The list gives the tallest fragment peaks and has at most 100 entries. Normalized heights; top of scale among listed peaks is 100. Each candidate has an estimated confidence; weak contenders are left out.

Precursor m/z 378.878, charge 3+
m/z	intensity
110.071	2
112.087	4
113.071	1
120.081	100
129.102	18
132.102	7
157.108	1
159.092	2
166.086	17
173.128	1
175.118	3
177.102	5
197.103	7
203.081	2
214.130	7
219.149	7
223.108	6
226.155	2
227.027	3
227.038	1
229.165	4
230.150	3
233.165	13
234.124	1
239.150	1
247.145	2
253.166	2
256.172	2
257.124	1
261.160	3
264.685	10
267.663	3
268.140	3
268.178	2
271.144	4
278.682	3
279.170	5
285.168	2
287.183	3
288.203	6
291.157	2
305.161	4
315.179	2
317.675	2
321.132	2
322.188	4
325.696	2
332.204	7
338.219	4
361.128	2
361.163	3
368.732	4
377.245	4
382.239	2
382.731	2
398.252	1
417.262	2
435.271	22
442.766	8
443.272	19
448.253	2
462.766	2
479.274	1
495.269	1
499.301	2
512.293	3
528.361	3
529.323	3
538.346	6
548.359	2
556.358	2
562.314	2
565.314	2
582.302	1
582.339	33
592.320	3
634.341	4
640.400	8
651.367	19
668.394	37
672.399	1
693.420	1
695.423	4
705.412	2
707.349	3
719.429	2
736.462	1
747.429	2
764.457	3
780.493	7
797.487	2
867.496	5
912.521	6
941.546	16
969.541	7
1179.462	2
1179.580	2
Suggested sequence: QRINRIMGF
Certainty: 0.99
Close rivals: none in contention
Modifications: none | Formula: C49H83N17O12S | Share of listed intensity explained: 42% | Backbone bonds with an ion: 6 of 8 | Protein's organism: Homo sapiens | Observed mass: 1133.612 Da | Order not fixed by the main ion series: Q1-R2, I6-M7
Ion assignments: 166.086 = y1; 223.108 = y2; 285.168 = b2; 398.252 = b3; 512.293 = b4; 668.394 = b5; 912.521 = b7; 969.541 = b8; 268.140 = b2-NH3; 495.269 = b4-NH3; 651.367 = b5-NH3; 325.696 = b5-H2O++; 764.457 = b6-NH3; 382.239 = b6-H2O++; 382.731 = b6-NH3++; 448.253 = b7-NH3++; 640.400 = a5; 941.546 = a8; 112.087 = imm R-NH3; 120.081 = imm F

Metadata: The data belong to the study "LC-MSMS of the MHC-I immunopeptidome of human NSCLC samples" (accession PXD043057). The biological source of the sample is Homo sapiens. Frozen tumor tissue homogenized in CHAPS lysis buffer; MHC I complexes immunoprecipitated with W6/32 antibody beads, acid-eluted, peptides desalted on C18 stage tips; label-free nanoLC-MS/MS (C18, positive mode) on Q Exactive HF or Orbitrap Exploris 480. Sample details: material: lung tumor tissue; clinical group: non-small cell lung carcinoma; extract: MHC class I immunoprecipitation (W6/32), eluted peptides. The spectra come from peptides that were not subjected to protease digestion.